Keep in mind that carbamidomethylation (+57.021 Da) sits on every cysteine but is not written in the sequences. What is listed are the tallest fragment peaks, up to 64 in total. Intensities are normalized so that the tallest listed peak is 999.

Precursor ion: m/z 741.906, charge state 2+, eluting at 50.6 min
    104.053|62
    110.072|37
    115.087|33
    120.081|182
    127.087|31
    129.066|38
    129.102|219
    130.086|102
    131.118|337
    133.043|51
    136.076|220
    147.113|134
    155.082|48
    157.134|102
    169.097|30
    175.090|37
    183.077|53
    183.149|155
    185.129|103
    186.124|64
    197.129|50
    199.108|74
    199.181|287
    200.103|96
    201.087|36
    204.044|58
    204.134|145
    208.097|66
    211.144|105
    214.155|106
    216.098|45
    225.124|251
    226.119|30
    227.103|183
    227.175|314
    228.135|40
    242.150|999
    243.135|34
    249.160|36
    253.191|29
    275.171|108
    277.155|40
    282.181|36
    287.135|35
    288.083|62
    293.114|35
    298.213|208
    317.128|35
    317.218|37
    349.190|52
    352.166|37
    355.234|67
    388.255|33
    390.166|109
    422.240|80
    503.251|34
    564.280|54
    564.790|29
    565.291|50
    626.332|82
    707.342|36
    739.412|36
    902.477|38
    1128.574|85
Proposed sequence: IQLPEYLGFFAGK
Reliability: 99%
Modifications: none
Calculated monoisotopic mass: 1481.7919 Da
Explained intensity: 59%
Bond coverage: 9 of 12
Annotated peaks: 147.113 y1, 204.134 y2, 275.171 y3, 422.240 y4, 626.332 y6, 739.412 y7, 902.477 y8, 1128.574 y10, 564.790 y10^2+, 242.150 b2, 355.234 b3, 129.102 y1-H2O, 130.086 y1-NH3, 186.124 y2-H2O, 225.124 b2-NH3, 214.155 a2, 129.066 internal AG, 183.149 internal LP-CO, 199.108 internal PE-CO, 211.144 internal LP, 227.103 internal PE, 249.160 internal YL-CO, 277.155 internal YL, 293.114 internal EY, 352.166 internal GFF, 390.166 internal PEY, 503.251 internal LPEY, 707.342 internal PEYLGF, 120.081 immonium F, 136.076 immonium Y

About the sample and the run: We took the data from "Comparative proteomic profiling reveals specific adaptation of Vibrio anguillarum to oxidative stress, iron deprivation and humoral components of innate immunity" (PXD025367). The sample was sourced from Vibrio anguillarum. Enzymatic digestion was performed using trypsin. The spectra come from Q Exactive, and fragmentation was by HCD.